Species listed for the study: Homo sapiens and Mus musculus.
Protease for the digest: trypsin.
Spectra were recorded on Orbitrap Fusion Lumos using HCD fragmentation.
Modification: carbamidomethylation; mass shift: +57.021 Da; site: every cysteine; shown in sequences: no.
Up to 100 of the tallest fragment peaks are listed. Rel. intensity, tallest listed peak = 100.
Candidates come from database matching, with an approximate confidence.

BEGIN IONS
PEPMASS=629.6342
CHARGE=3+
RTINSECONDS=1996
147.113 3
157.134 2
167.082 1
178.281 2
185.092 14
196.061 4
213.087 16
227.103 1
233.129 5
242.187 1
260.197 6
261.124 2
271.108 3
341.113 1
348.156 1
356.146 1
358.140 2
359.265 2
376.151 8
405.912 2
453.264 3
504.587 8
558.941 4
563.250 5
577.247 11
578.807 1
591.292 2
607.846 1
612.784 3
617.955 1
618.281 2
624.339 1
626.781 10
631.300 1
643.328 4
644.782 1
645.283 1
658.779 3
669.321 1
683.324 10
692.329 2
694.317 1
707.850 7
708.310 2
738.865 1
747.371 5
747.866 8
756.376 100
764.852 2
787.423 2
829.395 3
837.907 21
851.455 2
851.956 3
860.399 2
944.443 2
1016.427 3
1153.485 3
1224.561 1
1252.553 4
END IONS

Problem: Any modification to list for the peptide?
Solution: None to report.

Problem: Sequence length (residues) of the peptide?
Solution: The peptide has 15 residues.

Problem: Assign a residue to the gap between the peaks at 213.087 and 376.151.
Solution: That is a gap of 163.064, so it matches tyrosine (Y) (residue mass 163.063).

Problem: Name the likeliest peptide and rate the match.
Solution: DPYPEEMMRQNHVLK
Probability correct: 0.99

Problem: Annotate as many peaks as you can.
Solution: 147.113 y1, 185.092 a2, 213.087 b2, 227.103 internal-PE, 233.129 internal-PY-CO, 242.187 y2-H2O, 260.197 y2, 261.124 internal-PY, 348.156 a3, 356.146 internal-PEE, 358.140 b3-H2O, 359.265 y3, 376.151 b3, 504.587 y12 3+, 558.941 y13 3+, 578.807 y9 2+, 591.292 y14 3+, 643.328 y10 2+, 707.850 y11 2+, 747.371 y12-H2O 2+, 747.866 y12-NH3 2+, 756.376 y12 2+, 829.395 y13-NH3 2+, 837.907 y13 2+